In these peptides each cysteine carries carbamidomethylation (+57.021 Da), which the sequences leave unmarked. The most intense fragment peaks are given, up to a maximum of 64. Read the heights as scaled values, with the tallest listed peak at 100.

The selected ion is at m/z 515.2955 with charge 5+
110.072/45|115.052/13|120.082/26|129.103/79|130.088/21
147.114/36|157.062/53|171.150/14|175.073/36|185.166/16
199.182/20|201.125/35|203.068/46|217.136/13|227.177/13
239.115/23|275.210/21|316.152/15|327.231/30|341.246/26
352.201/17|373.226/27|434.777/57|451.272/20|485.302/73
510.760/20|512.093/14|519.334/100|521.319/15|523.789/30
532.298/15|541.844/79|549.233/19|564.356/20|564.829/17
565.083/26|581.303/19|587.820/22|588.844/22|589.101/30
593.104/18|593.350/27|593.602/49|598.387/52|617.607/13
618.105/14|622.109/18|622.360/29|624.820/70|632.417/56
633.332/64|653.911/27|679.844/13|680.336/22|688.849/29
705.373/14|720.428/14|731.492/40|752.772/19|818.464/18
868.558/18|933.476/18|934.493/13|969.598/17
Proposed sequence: [Acetyl]-EFLAKKFDLDQLITHVLPFKK, fairly high, 90%
PTMs: acetylation on the N-terminus
Formula: C124H194N28O31
Matched intensity: 40%
Backbone bonds with an ion: 9 of 20
Protein: All-trans-retinol dehydrogenase [NAD(+)] ADH7 (ADH7, P40394)
Protein positions: 346-366
Species: Homo sapiens
Order not fixed by the main ion series: E1-Q11, P18-F19
Peak annotations: 110.072 is imm(H) | 120.082 is imm(F) | 129.103 is y1-H2O | 130.088 is y1-NH3 | 147.114 is y1 | 275.210 is y2 | 352.201 is int(ITH) | 373.226 is int(PFK) | 434.777 is y7++ | 451.272 is int(ITHV) | 485.302 is y8++ | 519.334 is y4 | 541.844 is y9++ | 598.387 is y10++ | 632.417 is y5 | 731.492 is y6 | 969.598 is y8

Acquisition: Sampled organism(s): Homo sapiens. Fragmentation was carried out by HCD.